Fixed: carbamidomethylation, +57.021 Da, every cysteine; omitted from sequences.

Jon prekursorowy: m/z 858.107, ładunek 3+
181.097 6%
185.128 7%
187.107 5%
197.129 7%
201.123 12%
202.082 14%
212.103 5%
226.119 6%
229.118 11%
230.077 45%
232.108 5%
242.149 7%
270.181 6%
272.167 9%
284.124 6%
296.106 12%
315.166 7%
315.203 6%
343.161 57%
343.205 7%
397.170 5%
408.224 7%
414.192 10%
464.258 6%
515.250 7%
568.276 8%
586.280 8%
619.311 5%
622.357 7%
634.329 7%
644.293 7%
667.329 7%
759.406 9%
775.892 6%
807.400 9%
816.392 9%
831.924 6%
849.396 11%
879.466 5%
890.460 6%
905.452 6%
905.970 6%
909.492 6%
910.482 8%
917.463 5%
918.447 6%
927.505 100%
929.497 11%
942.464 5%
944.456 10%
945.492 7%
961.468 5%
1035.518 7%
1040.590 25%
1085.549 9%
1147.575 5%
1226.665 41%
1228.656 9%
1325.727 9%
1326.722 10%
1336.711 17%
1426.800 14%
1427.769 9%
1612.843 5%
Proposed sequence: NDLATAVMGSWTVWIPAHTINFK (firm, 99%)
Chemical formula: C119H178N30O32S
Backbone bonds with an ion: 15 of 22
From protein: Peroxisomal membrane protein-related (Esi_0165_0039, D8LGB2)
Protein positions: 124-146
Species: Ectocarpus siliculosus
Observed mass: 2571.299 Da
Order not fixed by the main ion series: N1-D2, V7-M8, G9-S10, P16-A17, T19-I20, N21-K23
Peak labels: 408.224 = y3 | 622.357 = y5 | 759.406 = y6 | 927.505 = y8 | 464.258 = y8²⁺ | 1040.590 = y9 | 1226.665 = y10 | 1325.727 = y11 | 1426.800 = y12 | 1612.843 = y13 | 230.077 = b2 | 343.161 = b3 | 414.192 = b4 | 515.250 = b5 | 586.280 = b6 | 816.392 = b8 | 909.492 = y8-H2O | 910.482 = y8-NH3 | 397.170 = b4-NH3 | 568.276 = b6-H2O | 667.329 = b7-H2O | 202.082 = a2 | 315.166 = a3 | 185.128 = internal-LA | 201.123 = internal-TV | 229.118 = internal-DL | 634.329 = internal-PAHTIN | 1326.722 = y11+i

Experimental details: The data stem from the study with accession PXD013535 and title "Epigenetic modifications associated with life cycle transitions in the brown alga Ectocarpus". The sample was obtained from Ectocarpus siliculosus. Sample details: strain: Ec32; material: histones from isolated nuclei; extract: acid-extracted histones, SDS-PAGE gel band, protease digest. Proteins were proteolysed with trypsin. Peptides were fragmented with HCD and the spectra were recorded on Q Exactive HF-X.